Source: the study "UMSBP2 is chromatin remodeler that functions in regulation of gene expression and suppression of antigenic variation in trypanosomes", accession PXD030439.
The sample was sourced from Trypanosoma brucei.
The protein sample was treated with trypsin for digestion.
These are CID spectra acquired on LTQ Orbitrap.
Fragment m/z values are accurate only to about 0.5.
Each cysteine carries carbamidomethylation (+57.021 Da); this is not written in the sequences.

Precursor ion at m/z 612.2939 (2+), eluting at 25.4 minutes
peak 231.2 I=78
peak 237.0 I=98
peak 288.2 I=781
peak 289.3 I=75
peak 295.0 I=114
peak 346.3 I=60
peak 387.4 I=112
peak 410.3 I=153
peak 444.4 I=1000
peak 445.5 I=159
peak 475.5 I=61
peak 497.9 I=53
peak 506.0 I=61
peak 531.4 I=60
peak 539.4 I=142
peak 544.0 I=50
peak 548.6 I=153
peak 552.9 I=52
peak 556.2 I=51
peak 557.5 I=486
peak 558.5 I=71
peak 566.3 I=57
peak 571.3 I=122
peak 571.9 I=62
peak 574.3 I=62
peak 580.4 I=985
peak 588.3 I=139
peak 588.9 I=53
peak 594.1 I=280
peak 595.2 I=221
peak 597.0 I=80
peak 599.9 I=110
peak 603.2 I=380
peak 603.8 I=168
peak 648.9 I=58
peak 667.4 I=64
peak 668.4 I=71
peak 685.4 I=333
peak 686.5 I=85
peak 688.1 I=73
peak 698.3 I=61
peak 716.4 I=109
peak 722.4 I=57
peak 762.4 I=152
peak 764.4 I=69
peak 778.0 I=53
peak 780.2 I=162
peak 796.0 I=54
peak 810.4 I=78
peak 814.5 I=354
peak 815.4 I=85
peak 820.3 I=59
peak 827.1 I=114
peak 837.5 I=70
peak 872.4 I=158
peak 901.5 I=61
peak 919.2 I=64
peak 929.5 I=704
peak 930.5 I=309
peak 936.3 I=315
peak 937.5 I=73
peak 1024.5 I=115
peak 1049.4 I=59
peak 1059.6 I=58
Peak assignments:
288.2  y2
295.0  b2
387.4  y3
444.4  y4
445.5  y4+i
557.5  y5
558.5  y5+i
603.2  p-18^2
668.4  y6-17
685.4  y6
686.5  y6+i
780.2  b6
814.5  y7
815.4  y7+i
820.3  b7-17
929.5  y8
930.5  y8+i
936.3  b8
937.5  b8+i
1049.4  b9
Matches:
1. M[+15.9949]M[+15.9949]DEQLGVLR - 0.99
Modified residues: oxidation on M1 and oxidation on M2
Precursor error: +3.8 ppm
Bonds covered: 8 of 9
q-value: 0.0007
Protein: UTP--glucose-1-phosphate uridylyltransferase (Tb10.389.0330, Q388T4)
Protein positions: 317-326
Protein's organism: Trypanosoma brucei
Order not fixed by the main ion series: none